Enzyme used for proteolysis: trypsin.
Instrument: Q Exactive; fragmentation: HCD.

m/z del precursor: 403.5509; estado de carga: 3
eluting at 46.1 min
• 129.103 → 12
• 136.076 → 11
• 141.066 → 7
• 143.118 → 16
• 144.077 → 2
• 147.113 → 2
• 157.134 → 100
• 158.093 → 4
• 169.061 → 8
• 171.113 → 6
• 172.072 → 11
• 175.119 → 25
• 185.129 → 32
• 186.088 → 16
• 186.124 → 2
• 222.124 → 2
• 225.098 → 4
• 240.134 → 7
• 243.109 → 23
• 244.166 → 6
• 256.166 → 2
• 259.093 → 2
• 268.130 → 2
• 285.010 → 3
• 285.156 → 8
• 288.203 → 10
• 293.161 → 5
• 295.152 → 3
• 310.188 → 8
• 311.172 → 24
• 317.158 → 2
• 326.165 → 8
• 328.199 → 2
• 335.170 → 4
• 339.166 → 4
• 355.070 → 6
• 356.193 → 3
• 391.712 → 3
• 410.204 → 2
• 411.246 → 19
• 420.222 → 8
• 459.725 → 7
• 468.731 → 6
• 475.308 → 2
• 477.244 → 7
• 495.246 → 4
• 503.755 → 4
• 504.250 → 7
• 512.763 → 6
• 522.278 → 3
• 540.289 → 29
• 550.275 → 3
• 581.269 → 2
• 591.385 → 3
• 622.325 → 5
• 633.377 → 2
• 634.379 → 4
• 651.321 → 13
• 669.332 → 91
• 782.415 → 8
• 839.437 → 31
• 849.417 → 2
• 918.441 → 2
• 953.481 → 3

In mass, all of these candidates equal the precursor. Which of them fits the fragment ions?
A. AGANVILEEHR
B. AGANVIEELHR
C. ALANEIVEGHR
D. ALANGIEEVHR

D, namely ALANGIEEVHR. Matches among the b and y ions: 1 for A, 1 for B, 8 for C and 14 for D.

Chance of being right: 99%
Fragment annotation: 143.118 (GI-28 internal), 144.077 (NG-28 internal), 157.134 (a2), 158.093 (y1-17), 171.113 (GI internal), 172.072 (NG internal), 175.119 (y1), 185.129 (b2), 186.088 (AN internal), 243.109 (ANG internal), 256.166 (b3), 259.093 (EE internal), 285.156 (NGI internal), 295.152 (y2-17), 326.165 (y5-18^2+), 335.170 (y5^2+), 356.193 (LANG internal), 391.712 (y6^2+), 410.204 (b5-17), 411.246 (y3), 420.222 (y7^2+), 468.731 (y8-17^2+), 477.244 (y8^2+), 503.755 (y9-18^2+), 504.250 (y9-17^2+), 512.763 (y9^2+), 522.278 (y4-18), 540.289 (y4), 651.321 (y5-18), 669.332 (y5), 782.415 (y6), 839.437 (y7), 953.481 (y8)